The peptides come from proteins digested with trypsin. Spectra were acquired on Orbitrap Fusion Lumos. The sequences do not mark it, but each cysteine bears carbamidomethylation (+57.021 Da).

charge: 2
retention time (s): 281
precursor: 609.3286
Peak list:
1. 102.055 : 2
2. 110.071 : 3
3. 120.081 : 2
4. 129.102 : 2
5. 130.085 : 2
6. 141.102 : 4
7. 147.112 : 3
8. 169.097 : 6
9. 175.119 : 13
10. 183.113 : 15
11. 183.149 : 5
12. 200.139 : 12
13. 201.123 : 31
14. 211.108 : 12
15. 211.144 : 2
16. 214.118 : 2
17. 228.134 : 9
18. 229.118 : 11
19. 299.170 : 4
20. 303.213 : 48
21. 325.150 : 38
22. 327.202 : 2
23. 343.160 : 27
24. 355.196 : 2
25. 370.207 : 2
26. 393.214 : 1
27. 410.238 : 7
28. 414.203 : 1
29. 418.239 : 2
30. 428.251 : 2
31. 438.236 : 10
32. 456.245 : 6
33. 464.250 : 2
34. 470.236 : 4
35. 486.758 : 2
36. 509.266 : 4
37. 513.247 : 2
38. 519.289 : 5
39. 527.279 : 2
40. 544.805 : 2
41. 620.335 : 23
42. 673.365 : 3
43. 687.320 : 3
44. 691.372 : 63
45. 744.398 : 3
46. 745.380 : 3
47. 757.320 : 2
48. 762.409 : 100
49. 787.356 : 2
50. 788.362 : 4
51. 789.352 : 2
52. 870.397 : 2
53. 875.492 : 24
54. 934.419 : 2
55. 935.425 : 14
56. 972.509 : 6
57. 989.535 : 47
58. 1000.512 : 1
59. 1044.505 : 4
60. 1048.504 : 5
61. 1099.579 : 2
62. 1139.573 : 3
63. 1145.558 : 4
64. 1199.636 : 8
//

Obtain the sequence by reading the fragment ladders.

At charge 2+, a precursor m/z of 609.3286 gives a neutral mass of 1216.643 Da.

Starting from water plus a proton (19.018), the y series reads from the C-terminus:
y1 175.119: +156.101 = R
y2 303.213: +128.094 = K
y3 418.239: +115.026 = D
y4 519.289: +101.050 = T
y5 620.335: +101.046 = T
y6 691.372: +71.037 = A
y7 762.409: +71.037 = A
y8 875.492: +113.083 = L/I
y9 989.535: +114.043 = N
Last y -> MH+ (whole peptide): 228.11 = a gap, perhaps D + L/I, or E + V

b-ion series, N-terminus onward, starting at 1.007 (a proton):
b2 229.118: +228.111 = a gap, perhaps D + L/I, or E + V, or M + P
b3 343.160: +114.042 = N
b4 456.245: +113.085 = L/I
b5 527.279: +71.034 = A

Together the steps give (228.111 Da)NLAATTDKR, with each open stretch written as its mass. L is written for L/I.

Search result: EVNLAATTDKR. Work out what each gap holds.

The gap of 228.111 is EV, calculated 228.111.
Calculated mass 1216.641 Da; observed 1216.643 Da.

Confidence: 99%
Peak annotations:
y1 175.119
y2 303.213
y3 418.239
y4 519.289
y5 620.335
y6 691.372
y7 762.409
y8 875.492
y9 989.535
y10^2 544.805
b2 229.118
b3 343.160
b4 456.245
b5 527.279
y6-H2O 673.365
y7-H2O 744.398
y7-NH3 745.380
y9-NH3 972.509
y9-NH3^2 486.758
b2-H2O 211.108
b3-H2O 325.150
b4-H2O 438.236
b5-H2O 509.266
a1 102.055
a2 201.123
a4 428.251
internal NL-CO 200.139
internal VN 214.118
internal NL 228.134
internal NLA 299.170
internal VNL 327.202
internal NLAA 370.207